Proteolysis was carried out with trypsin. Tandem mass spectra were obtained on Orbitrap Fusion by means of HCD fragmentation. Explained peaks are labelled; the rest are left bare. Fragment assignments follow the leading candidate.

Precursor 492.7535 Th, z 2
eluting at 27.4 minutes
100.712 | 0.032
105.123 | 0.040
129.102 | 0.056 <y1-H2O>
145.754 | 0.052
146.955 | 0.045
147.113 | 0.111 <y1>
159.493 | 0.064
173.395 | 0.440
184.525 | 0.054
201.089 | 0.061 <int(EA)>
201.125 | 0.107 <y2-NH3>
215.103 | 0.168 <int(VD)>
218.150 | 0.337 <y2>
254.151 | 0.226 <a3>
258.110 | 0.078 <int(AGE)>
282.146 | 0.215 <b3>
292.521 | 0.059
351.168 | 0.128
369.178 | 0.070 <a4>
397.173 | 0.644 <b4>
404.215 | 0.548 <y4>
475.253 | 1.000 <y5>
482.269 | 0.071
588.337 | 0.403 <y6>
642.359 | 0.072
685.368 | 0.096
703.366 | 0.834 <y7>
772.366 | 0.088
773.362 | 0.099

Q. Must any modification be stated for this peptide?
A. Yes, report cyclisation to pyroglutamate on the N-terminus.

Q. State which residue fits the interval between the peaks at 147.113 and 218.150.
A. They sit 71.037 apart, and that matches alanine (A) (residue mass 71.037).

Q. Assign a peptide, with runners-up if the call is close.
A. (-17.03)-QAVDLAGEAK
ID confidence: 0.99